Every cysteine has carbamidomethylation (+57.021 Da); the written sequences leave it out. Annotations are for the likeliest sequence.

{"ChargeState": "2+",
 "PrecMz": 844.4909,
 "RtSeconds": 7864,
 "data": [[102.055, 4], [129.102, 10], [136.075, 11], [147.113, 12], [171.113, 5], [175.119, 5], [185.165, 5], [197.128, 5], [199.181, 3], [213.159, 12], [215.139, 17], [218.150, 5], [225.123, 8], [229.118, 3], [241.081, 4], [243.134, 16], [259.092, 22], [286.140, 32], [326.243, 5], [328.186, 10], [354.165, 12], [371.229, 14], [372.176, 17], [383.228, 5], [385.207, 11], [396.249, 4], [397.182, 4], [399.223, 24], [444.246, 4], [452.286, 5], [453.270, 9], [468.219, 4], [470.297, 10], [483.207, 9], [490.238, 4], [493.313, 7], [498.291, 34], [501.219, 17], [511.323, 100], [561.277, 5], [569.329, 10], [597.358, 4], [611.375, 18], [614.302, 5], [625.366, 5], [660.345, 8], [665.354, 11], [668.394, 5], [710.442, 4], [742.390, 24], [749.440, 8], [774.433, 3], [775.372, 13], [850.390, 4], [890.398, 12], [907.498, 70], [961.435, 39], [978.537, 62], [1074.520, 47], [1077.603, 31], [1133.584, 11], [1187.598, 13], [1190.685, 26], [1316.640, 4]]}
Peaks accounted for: {"y(1) +K": 147.113, "y(2) +A": 218.150, "y(5) +PPV": 511.323, "y(6) +N": 625.366, "y(9) +PNA": 907.498, "y(10) +A": 978.537, "y(11) +V": 1077.603, "y(12) +L": 1190.685, "b(2) +GL": 171.113, "b(3) +D": 286.140, "b(4) +L": 399.223, "b(5) +V": 498.291, "b(6) +L": 611.375, "b(7) +V": 710.442, "y(1)-H2O": 129.102, "a(4)": 371.229, "a(5)": 470.297, "int(LV-CO)": 185.165, "int(PV)": 197.128, "int(LV)": 213.159, "int(LD)": 229.118, "int(LVL)": 326.243, "int(DLV)": 328.186, "int(PNAN)": 397.182}
Candidates:
#1 GLDLVLVAPNANPPVAK (confident)
Modified residues: none
Formula: C77H130N20O22
Precursor mass error: +0.2 ppm
Cleavages seen: 11 of 16
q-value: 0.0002
Measured neutral mass: 1686.967 Da
Order taken from the database: G1-L2, P9-A11, P13-V15

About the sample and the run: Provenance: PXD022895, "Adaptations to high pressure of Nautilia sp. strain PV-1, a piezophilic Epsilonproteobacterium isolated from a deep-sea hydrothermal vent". Organism of origin: Nautilia sp. PV-1. Proteolysis: trypsin. Tandem mass spectra were obtained on Q Exactive HF.